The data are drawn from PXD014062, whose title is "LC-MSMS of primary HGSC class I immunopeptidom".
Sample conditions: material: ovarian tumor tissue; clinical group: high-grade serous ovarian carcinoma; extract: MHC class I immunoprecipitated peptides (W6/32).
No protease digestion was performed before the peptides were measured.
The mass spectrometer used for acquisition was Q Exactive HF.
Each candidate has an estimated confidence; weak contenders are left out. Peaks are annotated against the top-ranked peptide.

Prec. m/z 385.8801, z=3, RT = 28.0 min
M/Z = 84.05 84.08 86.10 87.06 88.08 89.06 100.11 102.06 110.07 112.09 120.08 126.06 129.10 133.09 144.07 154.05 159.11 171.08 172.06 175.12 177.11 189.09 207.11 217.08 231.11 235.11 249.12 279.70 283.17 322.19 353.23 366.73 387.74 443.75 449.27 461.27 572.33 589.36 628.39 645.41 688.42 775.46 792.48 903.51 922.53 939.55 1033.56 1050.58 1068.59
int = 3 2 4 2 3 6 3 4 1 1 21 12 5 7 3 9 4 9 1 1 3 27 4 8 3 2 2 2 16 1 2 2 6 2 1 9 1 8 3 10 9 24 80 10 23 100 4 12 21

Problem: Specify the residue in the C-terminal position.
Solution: The residue is phenylalanine (F).

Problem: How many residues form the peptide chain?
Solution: It contains 9 residues.

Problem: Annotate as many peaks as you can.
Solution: 322.19 (y2); 353.23 (y5²⁺); 792.48 (y6); 939.55 (y7); 1068.59 (y8); 217.08 (b2); 461.27 (y3-NH3); 589.36 (y4-NH3); 688.42 (y5-NH3); 775.46 (y6-NH3); 387.74 (y6-H2O²⁺); 922.53 (y7-NH3); 1050.58 (y8-H2O); 189.09 (a2); 207.11 (internal FS-CO); 235.11 (internal FS); 84.05 (Imm-E-H2O); 84.08 (Imm-K-NH3); 102.06 (Imm-E); 112.09 (Imm-R-NH3); 120.08 (Imm-F)

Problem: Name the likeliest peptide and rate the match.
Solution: SEFSVKRRF (prob. 0.99)